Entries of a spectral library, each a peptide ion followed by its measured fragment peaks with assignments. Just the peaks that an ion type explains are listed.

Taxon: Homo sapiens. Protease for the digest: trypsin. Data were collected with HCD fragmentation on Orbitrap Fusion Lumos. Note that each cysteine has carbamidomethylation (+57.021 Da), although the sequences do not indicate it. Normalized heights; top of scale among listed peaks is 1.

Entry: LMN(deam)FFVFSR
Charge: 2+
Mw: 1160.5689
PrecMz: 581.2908
mz: [120.081,175.119,217.137,235.107,245.131,247.074,262.151,263.103,392.191,409.219,410.171,508.287,524.750,655.355,802.422,899.439,917.448,1048.486]
intensity: [0.15,0.05,0.49,0.07,0.10,0.02,0.03,0.03,0.02,0.08,0.03,0.10,0.02,0.30,0.14,0.03,1.00,0.18]
label: ["imm F","y(1)","a(2)","FS internal","b(2)","MN(deam) internal","y(2)","N(deam)F internal","y(3)-NH3","y(3)","N(deam)FF internal","y(4)","y(8)²⁺","y(5)","y(6)","y(7)-H2O","y(7)","y(8)"]
Confidence: 99%

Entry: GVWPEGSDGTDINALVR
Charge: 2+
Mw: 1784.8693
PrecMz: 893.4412
mz: [157.097,159.091,175.119,284.124,486.183,685.437,713.346,722.356,800.460,815.398,958.529,1073.547,1160.586,1217.608,1346.647,1443.701]
intensity: [0.13,0.85,0.29,0.15,0.15,0.22,0.11,0.80,0.14,0.20,0.48,0.16,0.18,0.83,0.27,1.00]
label: ["b(2)","imm W","y(1)","PEG internal","PEGSD internal","y(6)","y(14)-H2O²⁺","y(14)²⁺","y(7)","y(15)²⁺","y(9)","y(10)","y(11)","y(12)","y(13)","y(14)"]
Confidence: 99%